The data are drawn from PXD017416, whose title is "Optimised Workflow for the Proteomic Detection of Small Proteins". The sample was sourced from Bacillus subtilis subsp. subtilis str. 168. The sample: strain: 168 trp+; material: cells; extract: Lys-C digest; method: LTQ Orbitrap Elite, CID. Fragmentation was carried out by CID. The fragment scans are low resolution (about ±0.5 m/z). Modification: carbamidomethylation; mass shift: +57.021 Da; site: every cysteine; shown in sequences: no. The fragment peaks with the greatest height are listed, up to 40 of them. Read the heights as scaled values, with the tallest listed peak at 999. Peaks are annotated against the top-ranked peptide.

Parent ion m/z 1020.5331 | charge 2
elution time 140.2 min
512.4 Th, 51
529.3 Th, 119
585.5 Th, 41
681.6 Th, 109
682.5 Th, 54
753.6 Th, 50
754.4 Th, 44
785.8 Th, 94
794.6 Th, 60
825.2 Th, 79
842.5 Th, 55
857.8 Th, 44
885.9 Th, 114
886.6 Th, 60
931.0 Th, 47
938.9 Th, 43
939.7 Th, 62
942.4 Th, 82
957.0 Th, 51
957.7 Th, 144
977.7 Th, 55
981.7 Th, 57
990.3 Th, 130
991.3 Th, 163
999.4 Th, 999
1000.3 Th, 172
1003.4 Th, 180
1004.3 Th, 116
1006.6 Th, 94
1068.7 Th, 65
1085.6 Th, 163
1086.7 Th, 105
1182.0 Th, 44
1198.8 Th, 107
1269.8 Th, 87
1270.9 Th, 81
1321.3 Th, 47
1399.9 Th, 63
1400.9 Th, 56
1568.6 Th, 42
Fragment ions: y8 (1085.6), y7 (957.7), b5 (529.3), y15^2 (885.9), y5 (681.6), y9 (1198.8), y8 13C (1086.7), y10 (1269.8), y16^2 (942.4), y10 13C (1270.9), y8-NH3 (1068.7), y7-H2O (939.7), y6 (794.6), b8 (842.5), y5 13C (682.5), b5-NH3 (512.4)
Proposed peptide: [Carbamyl]-NISNGLEAIQYLRNTYK
Probability: 0.80